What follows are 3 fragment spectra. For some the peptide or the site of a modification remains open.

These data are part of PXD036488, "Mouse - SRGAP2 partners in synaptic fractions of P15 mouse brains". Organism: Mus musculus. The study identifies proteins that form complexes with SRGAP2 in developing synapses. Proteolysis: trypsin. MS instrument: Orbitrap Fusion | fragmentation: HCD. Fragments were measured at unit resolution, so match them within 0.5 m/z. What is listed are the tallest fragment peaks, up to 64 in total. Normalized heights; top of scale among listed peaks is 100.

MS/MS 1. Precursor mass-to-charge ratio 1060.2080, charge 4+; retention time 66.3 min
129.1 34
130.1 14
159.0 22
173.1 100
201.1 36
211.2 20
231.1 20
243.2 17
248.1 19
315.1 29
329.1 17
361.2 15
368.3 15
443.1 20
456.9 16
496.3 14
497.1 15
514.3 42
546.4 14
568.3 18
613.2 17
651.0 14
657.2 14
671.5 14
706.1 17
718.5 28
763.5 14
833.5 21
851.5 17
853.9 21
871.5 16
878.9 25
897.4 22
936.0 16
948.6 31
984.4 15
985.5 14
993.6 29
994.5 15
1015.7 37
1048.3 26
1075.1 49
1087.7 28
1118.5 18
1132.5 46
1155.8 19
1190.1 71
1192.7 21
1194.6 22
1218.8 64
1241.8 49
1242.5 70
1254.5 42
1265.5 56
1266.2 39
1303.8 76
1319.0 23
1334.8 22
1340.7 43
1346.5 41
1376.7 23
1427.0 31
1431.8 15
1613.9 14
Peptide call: SLQNAAAEVKGDAETDEEDDYDDDDDWYLDDATGKLTK with an M+1 precursor - 0.99
From protein: Serine/threonine-protein kinase RIO1 (Riok1, Q922Q2)
Location: 43-80
Neutral mass: 4236.803 Da (M+1 peak)
Assigned peaks: y1-H2O+ (129.1); imm W (159.0); a2+ (173.1); b2+ (201.1); y2-NH3+ (231.1); y2+ (248.1); b3+ (329.1); y3+ (361.2); b4+ (443.1); b5-H2O+ (496.3); b5+ (514.3); y5+ (546.4); b6-NH3+ (568.3); y11++ (613.2); y12++ (706.1); y7+ (718.5); y13++ (763.5); y8+ (833.5); y16++ (936.0); y9+ (948.6); y17++ (993.6); y18++ (1075.1); y19++ (1132.5); y20++ (1190.1); y31+++ (1194.6); b23++ (1241.8); y21++ (1254.5); y35+++ (1303.8); y22++ (1319.0); y36+++ (1346.5); y23++ (1376.7); y24++ (1427.0)

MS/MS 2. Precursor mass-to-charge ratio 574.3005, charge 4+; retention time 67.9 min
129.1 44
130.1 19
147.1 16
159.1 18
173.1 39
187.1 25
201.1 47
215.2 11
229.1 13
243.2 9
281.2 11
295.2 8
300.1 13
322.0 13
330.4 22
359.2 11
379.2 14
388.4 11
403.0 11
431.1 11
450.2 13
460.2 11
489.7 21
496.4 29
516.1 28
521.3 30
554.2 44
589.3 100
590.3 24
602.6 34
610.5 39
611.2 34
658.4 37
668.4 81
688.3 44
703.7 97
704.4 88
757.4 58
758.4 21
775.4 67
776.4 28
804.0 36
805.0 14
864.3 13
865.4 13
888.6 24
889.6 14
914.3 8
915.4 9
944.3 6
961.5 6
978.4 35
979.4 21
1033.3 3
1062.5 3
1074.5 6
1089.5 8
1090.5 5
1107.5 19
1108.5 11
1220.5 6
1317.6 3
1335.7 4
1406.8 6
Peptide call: GRVFEVSLADLQ[+0.9840]NDEVAFRK - 0.90; or GRVFEVSLADLQN[+0.9840]DEVAFRK - 0.10
The doubt is over which residue is modified.
Neutral mass: 2293.173 Da
Assigned peaks (first sequence): y1-H2O+ (129.1); y1+ (147.1); b3-H2O+ or b5++ (295.2); b7++ (388.4); y3+ (450.2); b4+ (460.2); y8++ (489.7); y4+ (521.3); y9++ (554.2); b5+ (589.3); b5+ iso1 (590.3); y10++ (610.5); y11++ (668.4); b6+ (688.3); y12++ (703.7); b7-H2O+ (757.4); b7+ (775.4); b7+ iso1 (776.4); y14++ (804.0); y7+ (864.3); b8+ (888.6); b8+ iso1 (889.6); y8-NH3+ (961.5); y8+ (978.4); y8+ iso1 (979.4); y9-H2O+ (1089.5); y9+ (1107.5); y9+ iso1 (1108.5); y10+ (1220.5); y11-H2O+ (1317.6); y11+ (1335.7); y12+ (1406.8)

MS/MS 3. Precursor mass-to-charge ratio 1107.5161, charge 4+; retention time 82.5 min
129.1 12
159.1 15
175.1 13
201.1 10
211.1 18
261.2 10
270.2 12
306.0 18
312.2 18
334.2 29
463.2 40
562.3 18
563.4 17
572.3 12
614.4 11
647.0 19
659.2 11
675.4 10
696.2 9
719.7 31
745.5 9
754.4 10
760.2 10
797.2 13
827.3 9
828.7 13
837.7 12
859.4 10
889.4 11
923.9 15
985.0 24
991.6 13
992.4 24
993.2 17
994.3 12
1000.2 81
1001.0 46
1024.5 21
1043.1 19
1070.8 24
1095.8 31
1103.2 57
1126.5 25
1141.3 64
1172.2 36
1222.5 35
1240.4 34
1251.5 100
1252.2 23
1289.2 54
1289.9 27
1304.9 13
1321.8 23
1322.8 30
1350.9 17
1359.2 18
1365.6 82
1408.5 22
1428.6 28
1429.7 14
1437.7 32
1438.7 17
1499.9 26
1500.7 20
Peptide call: FWEVISDEHGIDPTGTYHGDSDLQLERIN[+0.9840]VYYNEATGGK - 0.35; or FWEVISDEHGIDPTGTYHGDSDLQLERINVYYN[+0.9840]EATGGK - 0.30; or FWEVISDEHGIDPTGTYHGDSDLQ[+0.9840]LERINVYYNEATGGK - 0.20
The doubt is over which residue is modified.
Neutral mass: 4426.035 Da
Assigned peaks (first sequence): y1-H2O+ (129.1); imm W (159.1); y3+ (261.2); a2+ (306.0); b2+ (334.2); b3+ (463.2); y6+ or b4+ (562.3); b9++ (572.3); b5+ (675.4); b7-H2O+ (859.4); y17++ (985.0); y30+++ (1095.8); p-H2O++++ (1103.2); y31+++ (1141.3); y21++ (1172.2); y22++ (1240.4); b32+++ or y34+++ (1251.5); y35+++ or b33+++ (1289.2); b24++ (1350.9); y37+++ (1365.6); b12+ (1428.6); b12+ iso1 (1429.7)